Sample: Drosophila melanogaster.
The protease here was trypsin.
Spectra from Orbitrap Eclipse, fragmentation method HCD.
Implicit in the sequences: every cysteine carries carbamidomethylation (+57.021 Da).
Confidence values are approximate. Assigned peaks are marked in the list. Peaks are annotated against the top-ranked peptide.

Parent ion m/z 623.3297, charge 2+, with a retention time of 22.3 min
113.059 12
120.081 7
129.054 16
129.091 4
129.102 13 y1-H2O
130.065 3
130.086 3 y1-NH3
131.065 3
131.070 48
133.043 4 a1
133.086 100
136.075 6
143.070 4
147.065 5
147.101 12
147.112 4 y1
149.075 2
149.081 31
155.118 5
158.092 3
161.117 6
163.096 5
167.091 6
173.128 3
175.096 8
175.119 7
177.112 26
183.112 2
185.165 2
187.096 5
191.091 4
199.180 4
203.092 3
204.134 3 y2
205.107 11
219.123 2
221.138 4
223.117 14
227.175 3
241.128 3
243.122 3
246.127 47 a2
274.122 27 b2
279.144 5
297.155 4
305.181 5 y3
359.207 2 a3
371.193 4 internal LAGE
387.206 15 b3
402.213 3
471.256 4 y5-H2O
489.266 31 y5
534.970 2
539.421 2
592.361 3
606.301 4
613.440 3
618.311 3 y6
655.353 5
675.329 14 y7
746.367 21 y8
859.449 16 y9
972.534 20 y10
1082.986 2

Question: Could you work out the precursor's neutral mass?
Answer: The calculation (m/z − 1.00728) × 2 returns 1244.645 Da.

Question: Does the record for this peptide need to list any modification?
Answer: No reportable modification.

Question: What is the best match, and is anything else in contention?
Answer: CILLAGEPSTGK (secure)

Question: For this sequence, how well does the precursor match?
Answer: Using the theoretical m/z of 623.3290, one obtains an error of +1.1 ppm.